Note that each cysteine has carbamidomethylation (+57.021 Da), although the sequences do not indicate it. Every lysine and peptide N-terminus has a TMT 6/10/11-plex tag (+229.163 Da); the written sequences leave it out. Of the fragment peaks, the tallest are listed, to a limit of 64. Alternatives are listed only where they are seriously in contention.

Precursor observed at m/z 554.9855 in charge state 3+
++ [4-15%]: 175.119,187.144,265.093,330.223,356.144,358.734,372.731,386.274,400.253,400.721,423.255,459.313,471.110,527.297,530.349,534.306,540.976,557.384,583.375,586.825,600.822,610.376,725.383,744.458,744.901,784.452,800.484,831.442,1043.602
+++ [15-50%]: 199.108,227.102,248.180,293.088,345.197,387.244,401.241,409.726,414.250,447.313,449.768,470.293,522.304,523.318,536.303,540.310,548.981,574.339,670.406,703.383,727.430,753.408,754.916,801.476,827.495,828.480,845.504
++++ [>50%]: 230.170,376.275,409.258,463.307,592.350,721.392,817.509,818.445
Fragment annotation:
- 199.108: int. TP
- 227.102: int. PE
- 230.170: cleaved tag
- 356.144: int. PEE
- 372.731: b5^2+
- 376.275: y1
- 386.274: b1
- 400.721: y5-18^2+
- 409.726: y5^2+
- 414.250: b6-18^2+
- 423.255: b6^2+
- 463.307: y2
- 470.293: b2-17
- 527.297: b8-18^2+
- 536.303: b8^2+
- 548.981: p-18^3+
- 574.339: y3-18
- 583.375: b3-17
- 592.350: y3
- 600.822: b9^2+
- 670.406: b4-17
- 703.383: y4-18
- 721.392: y4
- 727.430: b5-17
- 744.458: b5
- 817.509: a6
- 818.445: y5
- 827.495: b6-18
- 828.480: b6-17
- 845.504: b6
Likeliest peptide: RTLSGTPEESK
Confidence in the match: very strong
Modifications: only the fixed ones
Elemental formula: C65[13C]8H125N17[15N]2O24
Calculated monoisotopic mass: 1661.9354 Da
Intensity explained: 64%
Bonds covered: 7 of 10
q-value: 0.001
From protein: Isoform 4 of Collagen alpha-3(VI) chain (COL6A3, P12111-4)
Protein positions: 218-228
Peptide ends: one end was not made by the enzyme
Order not fixed by the main ion series: T2-G5

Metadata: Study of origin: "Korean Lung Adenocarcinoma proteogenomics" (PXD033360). Sampled organism(s): Homo sapiens. Sample details: material: lung tissue; clinical group: never-smoker lung adenocarcinoma without EGFR or ALK alteration; extract: tryptic peptides, high-pH reversed-phase fraction, global proteome; fraction: 13. enzyme=trypsin. Peptides were fragmented with HCD and the spectra were recorded on Q Exactive.